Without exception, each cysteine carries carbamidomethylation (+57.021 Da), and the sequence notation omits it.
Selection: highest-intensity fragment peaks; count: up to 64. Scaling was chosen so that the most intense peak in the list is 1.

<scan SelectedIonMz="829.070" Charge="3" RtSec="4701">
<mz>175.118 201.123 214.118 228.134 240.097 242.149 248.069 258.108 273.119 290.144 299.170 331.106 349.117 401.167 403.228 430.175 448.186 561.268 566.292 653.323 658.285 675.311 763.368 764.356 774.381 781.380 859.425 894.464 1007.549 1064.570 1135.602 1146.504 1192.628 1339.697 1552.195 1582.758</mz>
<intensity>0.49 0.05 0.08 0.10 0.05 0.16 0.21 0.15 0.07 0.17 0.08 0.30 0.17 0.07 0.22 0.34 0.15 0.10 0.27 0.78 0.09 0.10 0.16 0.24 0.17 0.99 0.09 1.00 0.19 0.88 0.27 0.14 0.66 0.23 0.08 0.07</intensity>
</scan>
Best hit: SCTVLNVEGDAFGAGLLQSYLDR
Probability: 0.99
Other candidates: none
Monoisotopic mass: 2484.1955 Da
Explained intensity: 95%
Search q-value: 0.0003
Protein: Neutral amino acid transporter B(0) (SLC1A5, Q95JC7)
Species: Bos taurus
Residues whose order the peaks leave open: S1-C2, E8-A11
Ions assigned: y7 = 894.464, y6 = 781.380, y9 = 1064.570, y5 = 653.323, y11 = 1192.628, y1 = 175.118, b4-H2O = 430.175, b3-H2O = 331.106, y4 = 566.292, y10 = 1135.602, y6-NH3 = 764.356, y12 = 1339.697, y3 = 403.228, b2 = 248.069, y8 = 1007.549, y2 = 290.144, b7 = 774.381, b3 = 349.117, LQ internal = 242.149, y6-H2O = 763.368, b4 = 448.186, b11 = 1146.504, LN internal = 228.134, b5 = 561.268, b6 = 675.311, b6-NH3 = 658.285, NV internal = 214.118, GAGL internal = 299.170, y2-NH3 = 273.119, VEGD internal = 401.167, TV internal = 201.123

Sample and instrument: Sample organism: Bos taurus. Cells incubated 12 h in RPMI with 20% EV-depleted FCS; EV isolated from supernatant by ultracentrifugation, trypsin-digested; nanoLC-MS/MS on Q Exactive HF with Ultimate 3000; label-free quantification in Progenesis QI, Mascot search. Enzymatic digestion was performed using trypsin.